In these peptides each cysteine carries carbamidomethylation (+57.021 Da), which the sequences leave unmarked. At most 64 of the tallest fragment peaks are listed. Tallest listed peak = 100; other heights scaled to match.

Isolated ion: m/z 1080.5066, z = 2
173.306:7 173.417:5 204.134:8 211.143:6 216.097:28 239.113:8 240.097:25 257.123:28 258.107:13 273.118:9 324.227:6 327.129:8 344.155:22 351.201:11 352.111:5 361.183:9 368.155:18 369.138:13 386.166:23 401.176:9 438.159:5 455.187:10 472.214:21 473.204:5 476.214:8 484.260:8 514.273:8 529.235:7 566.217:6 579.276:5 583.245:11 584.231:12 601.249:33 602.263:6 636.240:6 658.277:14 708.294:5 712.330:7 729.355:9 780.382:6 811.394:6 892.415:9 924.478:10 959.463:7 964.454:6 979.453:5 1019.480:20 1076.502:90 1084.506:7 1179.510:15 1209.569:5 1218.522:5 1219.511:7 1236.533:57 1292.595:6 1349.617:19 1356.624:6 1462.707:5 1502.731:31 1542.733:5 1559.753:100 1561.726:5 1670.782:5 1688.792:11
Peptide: no reliable match
Measured neutral mass: 2158.999 Da

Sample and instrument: The sample comes from Homo sapiens. Enzyme used for proteolysis: trypsin. Instrument = Q Exactive; fragmentation = HCD.